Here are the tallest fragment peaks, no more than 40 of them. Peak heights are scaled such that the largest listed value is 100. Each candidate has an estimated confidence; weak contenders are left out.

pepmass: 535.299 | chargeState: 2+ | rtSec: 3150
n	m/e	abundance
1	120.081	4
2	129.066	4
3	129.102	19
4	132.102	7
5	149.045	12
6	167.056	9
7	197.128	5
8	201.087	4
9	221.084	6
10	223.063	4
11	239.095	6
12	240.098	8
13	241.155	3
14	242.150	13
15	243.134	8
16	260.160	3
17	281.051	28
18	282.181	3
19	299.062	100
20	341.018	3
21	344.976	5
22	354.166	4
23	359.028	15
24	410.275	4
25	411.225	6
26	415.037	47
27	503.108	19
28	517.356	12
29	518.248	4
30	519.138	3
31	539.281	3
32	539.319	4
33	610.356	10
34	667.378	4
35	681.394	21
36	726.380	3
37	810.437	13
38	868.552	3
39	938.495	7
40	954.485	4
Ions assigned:
| m/z | ion |
|---|---|
| 681.394 | b_7 |
| 810.437 | b_8 |
| 242.150 | y_2-H2O |
| 610.356 | b_6 |
| 243.134 | y_2-NH3 |
| 938.495 | b_9 |
| 132.102 | y_1 |
| 260.160 | y_2 |
Rank 1: GDVKPLAEQI
Match confidence: 90%
Modifications: none
Chemical formula: C47H80N12O16
Explained intensity: 19%
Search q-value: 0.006
Organism: Homo sapiens
Observed mass: 1068.583 Da

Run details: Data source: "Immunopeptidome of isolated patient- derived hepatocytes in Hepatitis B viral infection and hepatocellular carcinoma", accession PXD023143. The biological source of the sample is Homo sapiens. The sample: extract: HLA-I bound peptides (immunoprecipitation). These peptides were analyzed without prior protease digestion. Precursors were fragmented using HCD; instrument: Orbitrap Fusion Lumos.